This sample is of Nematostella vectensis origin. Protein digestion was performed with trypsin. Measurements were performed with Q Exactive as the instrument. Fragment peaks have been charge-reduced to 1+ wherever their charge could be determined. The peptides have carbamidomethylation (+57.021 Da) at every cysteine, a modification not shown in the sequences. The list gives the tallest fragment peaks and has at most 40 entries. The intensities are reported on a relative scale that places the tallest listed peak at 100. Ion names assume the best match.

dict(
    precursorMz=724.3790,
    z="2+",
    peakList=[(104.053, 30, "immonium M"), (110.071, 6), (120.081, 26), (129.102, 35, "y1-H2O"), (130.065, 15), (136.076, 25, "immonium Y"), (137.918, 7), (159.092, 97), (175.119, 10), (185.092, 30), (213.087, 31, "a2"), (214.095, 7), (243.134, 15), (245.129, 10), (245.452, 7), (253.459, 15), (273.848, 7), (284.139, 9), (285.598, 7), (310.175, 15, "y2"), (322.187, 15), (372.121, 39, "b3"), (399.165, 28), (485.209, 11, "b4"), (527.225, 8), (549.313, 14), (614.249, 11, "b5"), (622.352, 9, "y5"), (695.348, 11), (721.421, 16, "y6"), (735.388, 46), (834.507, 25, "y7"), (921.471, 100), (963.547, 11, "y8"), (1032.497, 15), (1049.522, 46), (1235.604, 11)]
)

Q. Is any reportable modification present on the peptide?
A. Yes, the peptide bears cyclisation to pyroglutamate on the N-terminus.

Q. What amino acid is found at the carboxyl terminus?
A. K (lysine).

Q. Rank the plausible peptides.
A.
1. (pyro)-QEMLEIVQAIYK [0.99]

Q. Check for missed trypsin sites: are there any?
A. None were missed.

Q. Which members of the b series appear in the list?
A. b3, b4 and b5.

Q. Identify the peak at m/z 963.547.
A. The signal at m/z 963.547 is annotated y8: the last 8 residues (EIVQAIYK), charge 1+.